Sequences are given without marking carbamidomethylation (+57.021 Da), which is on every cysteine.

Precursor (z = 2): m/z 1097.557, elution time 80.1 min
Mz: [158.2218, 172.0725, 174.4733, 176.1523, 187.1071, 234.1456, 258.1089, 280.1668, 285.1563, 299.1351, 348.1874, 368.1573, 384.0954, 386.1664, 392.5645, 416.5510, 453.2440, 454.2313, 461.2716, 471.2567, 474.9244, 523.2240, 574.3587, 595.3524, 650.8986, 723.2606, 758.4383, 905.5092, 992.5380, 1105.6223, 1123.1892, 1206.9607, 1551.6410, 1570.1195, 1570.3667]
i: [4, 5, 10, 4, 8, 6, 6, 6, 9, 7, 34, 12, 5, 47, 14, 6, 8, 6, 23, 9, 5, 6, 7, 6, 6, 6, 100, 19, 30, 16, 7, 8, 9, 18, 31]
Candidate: DVNGIQEDAFLSFPSLINSK
Probability: 0.90
Molecular formula: C98H152N24O33 | Theoretical neutral mass: 2193.0954 Da | Bond coverage: 9 of 19 | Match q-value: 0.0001 | Order not fixed by the main ion series: D1-G4, I5-F10, P14-S15, S19-K20
Ions assigned:
758.4383 → y7
386.1664 → b4
348.1874 → y3
992.5380 → y9
461.2716 → y4
905.5092 → y8
1105.6223 → y10
368.1573 → b4-H2O
285.1563 → NGI internal
187.1071 → a2
574.3587 → y5
234.1456 → y2
258.1089 → QE internal
172.0725 → NG internal

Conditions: Species sampled: Schistosoma mansoni. Conditions of this sample: material: esophageal fragment; time: adult, 45 days after mouse infection. Cleaved with trypsin.